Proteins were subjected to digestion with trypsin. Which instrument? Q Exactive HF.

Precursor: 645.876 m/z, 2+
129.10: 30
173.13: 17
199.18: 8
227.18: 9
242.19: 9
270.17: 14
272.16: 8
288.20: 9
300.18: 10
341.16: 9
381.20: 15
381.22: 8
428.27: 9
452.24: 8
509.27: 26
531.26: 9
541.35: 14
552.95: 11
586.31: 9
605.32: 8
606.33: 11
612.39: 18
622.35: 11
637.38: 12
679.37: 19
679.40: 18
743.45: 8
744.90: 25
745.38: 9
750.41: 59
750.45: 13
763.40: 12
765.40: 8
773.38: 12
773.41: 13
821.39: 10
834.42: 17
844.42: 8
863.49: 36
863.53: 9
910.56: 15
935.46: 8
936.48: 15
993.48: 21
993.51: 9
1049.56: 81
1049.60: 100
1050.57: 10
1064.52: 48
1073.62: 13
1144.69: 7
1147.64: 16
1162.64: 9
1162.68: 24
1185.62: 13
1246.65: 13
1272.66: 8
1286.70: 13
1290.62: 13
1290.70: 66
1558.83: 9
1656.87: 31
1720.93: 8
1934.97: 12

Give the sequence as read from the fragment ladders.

For the precursor at m/z 645.876 in charge state 2+, the neutral mass is 1289.737 Da.

y ions read from the C-terminal end; the starting point is water plus a proton (19.018):
y ion 452.24: +433.22 = an unassigned stretch
y ion 509.27: +57.03 = G
y ion 622.35: +113.08 = L/I
y ion 679.37: +57.02 = G
y ion 750.41: +71.04 = A
y ion 863.49: +113.08 = L/I
Gap between the last y ion and the whole peptide (MH+): 427.25 = an unassigned stretch

b series, read from the N-terminus, beginning at a proton (1.007):
b2 242.19: +241.18 = tentatively K + L/I, order unknown
b3 428.27: +186.08 = W
b4 541.35: +113.08 = L/I
b5 612.39: +71.04 = A
b ion 910.56: +298.17 = an unassigned stretch
b ion 1073.62: +163.06 = Y
MH+ less water exceeds the last b ion by 199.11, corresponding to tentatively A + K, or A + Q, order unknown

Between the cleavages of b 910.56 and y 452.24, by the precursor mass: 71.05 = A

These singly charged ions give only part of the sequence: <241.18>WLAGLGAY<199.11>. L stands for leucine or isoleucine, which have the same mass.

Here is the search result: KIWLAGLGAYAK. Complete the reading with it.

KI accounts for the 241.18 gap (calc. 241.179).
AK accounts for the 199.11 gap (calc. 199.132).
Whole peptide: calculated 1289.750 Da, measured 1289.737.

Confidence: 0.99
What each peak is:
* 129.10 = y(1)-18
* 242.19 = b(2)
* 428.27 = b(3)
* 452.24 = y(4)
* 509.27 = y(5)
* 541.35 = b(4)
* 605.32 = y(6)-17
* 612.39 = b(5)
* 622.35 = y(6)
* 637.38 = precursor-17^2
* 679.37 = y(7)
* 750.41 = y(8)
* 863.49 = y(9)
* 910.56 = b(9)
* 1049.60 = y(10)
* 1073.62 = b(10)
* 1162.68 = y(11)